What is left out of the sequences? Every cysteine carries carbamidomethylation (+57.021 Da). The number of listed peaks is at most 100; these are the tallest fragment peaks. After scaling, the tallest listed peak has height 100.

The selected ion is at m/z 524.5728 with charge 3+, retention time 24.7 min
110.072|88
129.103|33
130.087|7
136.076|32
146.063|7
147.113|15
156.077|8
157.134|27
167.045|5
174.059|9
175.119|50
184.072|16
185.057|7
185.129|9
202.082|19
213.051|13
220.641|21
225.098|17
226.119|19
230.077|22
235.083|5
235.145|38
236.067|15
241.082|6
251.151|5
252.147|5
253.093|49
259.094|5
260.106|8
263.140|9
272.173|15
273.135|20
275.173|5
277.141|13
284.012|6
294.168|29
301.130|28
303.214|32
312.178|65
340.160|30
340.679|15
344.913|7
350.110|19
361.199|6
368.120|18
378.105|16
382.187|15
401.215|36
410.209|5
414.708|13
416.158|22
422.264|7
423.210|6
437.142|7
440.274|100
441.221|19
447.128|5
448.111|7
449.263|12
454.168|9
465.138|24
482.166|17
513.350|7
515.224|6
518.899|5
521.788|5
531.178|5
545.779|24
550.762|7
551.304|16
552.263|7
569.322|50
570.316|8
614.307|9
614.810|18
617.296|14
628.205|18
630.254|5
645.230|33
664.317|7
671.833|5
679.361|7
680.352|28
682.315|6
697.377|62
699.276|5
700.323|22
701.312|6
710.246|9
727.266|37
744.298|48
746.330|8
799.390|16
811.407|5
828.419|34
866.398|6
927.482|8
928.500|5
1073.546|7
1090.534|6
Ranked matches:
* NDDHYVMQEHRK | 0.99
PTMs: none; Elemental formula: C65H98N22O22S; Monoisotopic mass: 1570.6947 Da; Precursor mass error: +1.2 ppm; Intensity explained: 62%; Protein: Activated CDC42 kinase 1 (TNK2, Q07912); Position in protein: 280-291; Organism: Homo sapiens; Order not shown by the fragments: N1-D2
What each peak is:
440.274  y3
110.072  immonium H
697.377  y5
569.322  y4
253.093  internal DH
744.298  b6
235.145  internal YV-CO
727.266  b6-NH3
828.419  y6
645.230  b5
129.103  y1-H2O
303.214  y2
136.076  immonium Y
294.168  internal HR
680.352  y5-NH3
301.130  internal HY
465.138  b4-NH3
545.779  y8++
230.077  b2
416.158  internal DHY
220.641  y3++
273.135  internal HY-CO
202.082  a2
628.205  b5-NH3
368.120  internal DDH
225.098  internal DH-CO
482.166  b4
551.304  y4-H2O
340.679  y5-NH3++
147.113  y1
213.051  b2-NH3
414.708  y6++
614.307  y9++
454.168  a4
263.140  internal YV
260.106  internal MQ
927.482  y7
679.361  y5-H2O
422.264  y3-H2O
130.087  y1-NH3
423.210  internal EHR
515.224  internal DHYV
518.899  prec-NH3+++

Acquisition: Origin (species): Homo sapiens. These are HCD spectra.